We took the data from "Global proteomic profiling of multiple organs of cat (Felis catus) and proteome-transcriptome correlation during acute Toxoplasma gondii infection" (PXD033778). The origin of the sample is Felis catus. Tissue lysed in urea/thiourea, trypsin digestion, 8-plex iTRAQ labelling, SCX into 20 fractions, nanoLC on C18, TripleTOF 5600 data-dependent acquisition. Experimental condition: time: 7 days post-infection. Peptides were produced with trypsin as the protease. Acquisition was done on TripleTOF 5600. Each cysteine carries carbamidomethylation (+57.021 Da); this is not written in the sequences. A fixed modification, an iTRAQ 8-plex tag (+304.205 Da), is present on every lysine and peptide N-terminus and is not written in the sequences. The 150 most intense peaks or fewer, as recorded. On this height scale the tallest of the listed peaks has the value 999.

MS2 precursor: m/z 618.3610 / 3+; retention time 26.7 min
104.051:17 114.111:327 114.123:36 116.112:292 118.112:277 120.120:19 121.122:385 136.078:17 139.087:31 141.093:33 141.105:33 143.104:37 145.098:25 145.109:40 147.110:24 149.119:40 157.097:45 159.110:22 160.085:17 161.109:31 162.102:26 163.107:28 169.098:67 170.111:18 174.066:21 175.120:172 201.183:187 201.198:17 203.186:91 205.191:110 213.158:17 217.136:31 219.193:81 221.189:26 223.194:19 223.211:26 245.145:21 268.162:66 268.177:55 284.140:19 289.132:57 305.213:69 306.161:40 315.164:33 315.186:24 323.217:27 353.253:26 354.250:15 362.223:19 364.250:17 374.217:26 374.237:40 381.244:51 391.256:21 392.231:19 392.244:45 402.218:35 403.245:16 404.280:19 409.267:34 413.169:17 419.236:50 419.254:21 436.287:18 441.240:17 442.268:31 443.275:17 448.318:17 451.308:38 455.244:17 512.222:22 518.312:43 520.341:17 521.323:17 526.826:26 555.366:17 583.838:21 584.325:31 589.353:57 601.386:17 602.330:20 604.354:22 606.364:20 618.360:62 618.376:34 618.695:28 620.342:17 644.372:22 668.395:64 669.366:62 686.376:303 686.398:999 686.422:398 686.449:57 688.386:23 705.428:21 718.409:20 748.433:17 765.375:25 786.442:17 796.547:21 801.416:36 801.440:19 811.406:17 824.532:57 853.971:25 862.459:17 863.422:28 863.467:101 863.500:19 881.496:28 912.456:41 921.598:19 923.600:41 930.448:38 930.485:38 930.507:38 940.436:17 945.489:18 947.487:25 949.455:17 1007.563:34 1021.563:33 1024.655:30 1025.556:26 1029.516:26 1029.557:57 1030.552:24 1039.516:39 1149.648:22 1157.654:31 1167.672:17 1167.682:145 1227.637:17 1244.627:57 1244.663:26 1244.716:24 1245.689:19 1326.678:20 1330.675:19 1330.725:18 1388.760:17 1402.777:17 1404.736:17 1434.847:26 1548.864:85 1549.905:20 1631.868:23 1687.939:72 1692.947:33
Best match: SKVEDPAVIMR [almost certain, 99%]
Mods: only the fixed ones
Calculated monoisotopic mass: 1852.0702 Da
Error: -4.9 ppm
Matched intensity: 46%
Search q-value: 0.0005
Protein: Rho GTPase activating protein 25 (ARHGAP25, A0ABI7XC87)
Protein positions: 324-334
Measured neutral mass: 1852.061 Da
Residues whose order the peaks leave open: none
Peak labels:
104.051	imm(M)
114.111	tag reporter
116.112	tag reporter
118.112	tag reporter
120.120	tag reporter
121.122	tag reporter
175.120	y1
289.132	y2-NH3
305.213	tag ion
306.161	y2
364.250	a1
392.244	b1
402.218	y3-NH3
413.169	int. EDPA
419.236	y3
518.312	y4
526.826	b4²⁺
589.353	y5
618.360	precursor³⁺
618.695	precursor³⁺ isotope
668.395	b7²⁺
669.366	y6-NH3
686.398	y6
796.547	a2
801.416	y7
824.532	b2
912.456	y8-H2O
923.600	b3
930.485	y8
1029.557	y9
1030.552	y9 isotope
1167.682	b5
1434.847	b8